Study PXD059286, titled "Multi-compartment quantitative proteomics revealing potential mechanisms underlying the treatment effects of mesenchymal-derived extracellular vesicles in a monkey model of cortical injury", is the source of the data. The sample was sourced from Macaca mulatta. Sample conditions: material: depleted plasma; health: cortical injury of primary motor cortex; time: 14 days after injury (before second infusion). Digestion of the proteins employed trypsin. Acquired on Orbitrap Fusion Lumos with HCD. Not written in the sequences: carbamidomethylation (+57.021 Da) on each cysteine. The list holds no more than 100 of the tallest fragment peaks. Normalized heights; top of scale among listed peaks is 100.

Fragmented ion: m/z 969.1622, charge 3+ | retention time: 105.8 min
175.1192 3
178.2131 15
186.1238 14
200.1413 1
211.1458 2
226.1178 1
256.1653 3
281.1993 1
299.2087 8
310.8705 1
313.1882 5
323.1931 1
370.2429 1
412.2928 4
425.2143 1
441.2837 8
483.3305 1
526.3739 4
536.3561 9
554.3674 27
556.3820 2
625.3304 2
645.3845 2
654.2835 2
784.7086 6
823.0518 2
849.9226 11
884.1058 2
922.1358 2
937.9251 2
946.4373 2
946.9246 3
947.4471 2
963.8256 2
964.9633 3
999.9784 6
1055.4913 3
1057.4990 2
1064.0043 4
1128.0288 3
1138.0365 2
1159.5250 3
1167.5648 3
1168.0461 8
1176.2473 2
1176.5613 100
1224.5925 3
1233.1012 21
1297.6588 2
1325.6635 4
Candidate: AALGKLPQQANDYLNSFNWERQVSR 90%
Modified residues: none; Elemental formula: C128H197N39O39; Theoretical neutral mass: 2904.4631 Da; Mass error: +0.6 ppm; Measured neutral mass: 2904.465 Da; Residues whose order the peaks leave open: A1-L3, A10-D12, Y13-E20, R21-S24
What each peak is:
y1 175.1192
internal GK 186.1238
internal LP 211.1458
internal PQ 226.1178
b3 256.1653
internal LGK 299.2087
b4 313.1882
y5++ 323.1931
internal ALGK 370.2429
internal LGKL 412.2928
internal PQQA 425.2143
b5 441.2837
a6 526.3739
b6-H2O 536.3561
b6 554.3674
y5 645.3845
internal PQQAND 654.2835
y13++ 849.9226
y22+++ 884.1058
y16++ 999.9784
y17-NH3++ 1055.4913
y17++ 1064.0043
y18++ 1128.0288
y19-H2O++ 1167.5648
y19-NH3++ 1168.0461
y19++ 1176.5613
y20-NH3++ 1224.5925
y20++ 1233.1012
y22++ 1325.6635